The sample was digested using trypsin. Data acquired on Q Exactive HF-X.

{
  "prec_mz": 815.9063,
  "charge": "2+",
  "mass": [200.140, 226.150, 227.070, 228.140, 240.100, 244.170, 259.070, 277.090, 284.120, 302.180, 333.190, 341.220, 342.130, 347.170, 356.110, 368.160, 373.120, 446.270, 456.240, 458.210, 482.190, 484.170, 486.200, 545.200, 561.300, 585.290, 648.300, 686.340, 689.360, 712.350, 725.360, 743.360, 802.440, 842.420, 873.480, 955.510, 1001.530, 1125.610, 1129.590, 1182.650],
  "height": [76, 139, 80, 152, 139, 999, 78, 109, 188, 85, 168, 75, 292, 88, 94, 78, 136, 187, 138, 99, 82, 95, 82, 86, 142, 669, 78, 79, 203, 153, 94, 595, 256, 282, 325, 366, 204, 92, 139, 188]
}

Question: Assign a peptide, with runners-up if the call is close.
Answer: ATEM[+15.9949]GGILVGTPEDPK (99%)

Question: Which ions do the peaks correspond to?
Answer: 244.170 [y2]; 284.120 [b3-H2O]; 341.220 [internal GGIL]; 342.130 [internal PED]; 545.200 [b6-H2O]; 585.290 [y5]; 686.340 [y6]; 725.360 [y7-H2O]; 743.360 [y7]; 842.420 [y8]; 955.510 [y9]; 1125.610 [y11]; 1182.650 [y12]

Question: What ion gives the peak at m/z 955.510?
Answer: The peak at m/z 955.510 belongs to y9, i.e. the last 9 residues (LVGTPEDPK), charge 1+.

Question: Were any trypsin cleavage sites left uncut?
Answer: Zero missed sites.